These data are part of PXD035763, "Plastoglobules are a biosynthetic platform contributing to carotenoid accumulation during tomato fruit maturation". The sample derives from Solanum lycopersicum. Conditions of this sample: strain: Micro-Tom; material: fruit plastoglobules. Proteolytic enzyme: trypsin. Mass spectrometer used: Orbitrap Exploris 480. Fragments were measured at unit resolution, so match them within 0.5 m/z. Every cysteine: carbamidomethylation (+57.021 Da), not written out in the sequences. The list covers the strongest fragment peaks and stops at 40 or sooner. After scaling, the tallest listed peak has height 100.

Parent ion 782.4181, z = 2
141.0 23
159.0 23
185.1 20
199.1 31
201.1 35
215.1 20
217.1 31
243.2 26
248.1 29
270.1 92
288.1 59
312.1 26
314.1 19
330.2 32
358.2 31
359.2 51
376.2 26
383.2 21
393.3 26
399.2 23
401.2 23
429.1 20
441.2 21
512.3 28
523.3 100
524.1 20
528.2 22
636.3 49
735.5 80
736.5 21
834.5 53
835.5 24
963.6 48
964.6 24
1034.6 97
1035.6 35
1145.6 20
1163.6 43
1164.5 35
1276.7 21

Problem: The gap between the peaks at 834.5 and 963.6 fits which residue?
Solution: With a residue mass of 129.0, glutamate (E) matches the gap of 129.1.

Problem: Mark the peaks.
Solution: 248.1 (y2 +TK) | 376.2 (y3 +Q) | 523.3 (y4 +F) | 636.3 (y5 +I) | 735.5 (y6 +V) | 834.5 (y7 +V) | 963.6 (y8 +E) | 1034.6 (y9 +A) | 1163.6 (y10 +E) | 1276.7 (y11 +L) | 159.0 (b2 +AS) | 288.1 (b3 +E) | 401.2 (b4 +L) | 358.2 (y3-H2O) | 359.2 (y3-NH3) | 1145.6 (y10-H2O) | 141.0 (b2-H2O) | 270.1 (b3-H2O) | 383.2 (b4-H2O) | 512.3 (b5-H2O) | 524.1 (y4 M+1) | 736.5 (y6 M+1) | 835.5 (y7 M+1) | 964.6 (y8 M+1) | 1035.6 (y9 M+1) | 1164.5 (y10 M+1)

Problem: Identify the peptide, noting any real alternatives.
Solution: ASELEAEVVIFQTK
Chance of being right: 99%

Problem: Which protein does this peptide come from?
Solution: WIT1/2 N-terminal helical bundle domain-containing protein (LOC101256605, A0A3Q7I6K7), residues 868 to 881.

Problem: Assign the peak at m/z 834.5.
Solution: The m/z 834.5 peak is y7, meaning the last 7 residues (VVIFQTK), charge 1+.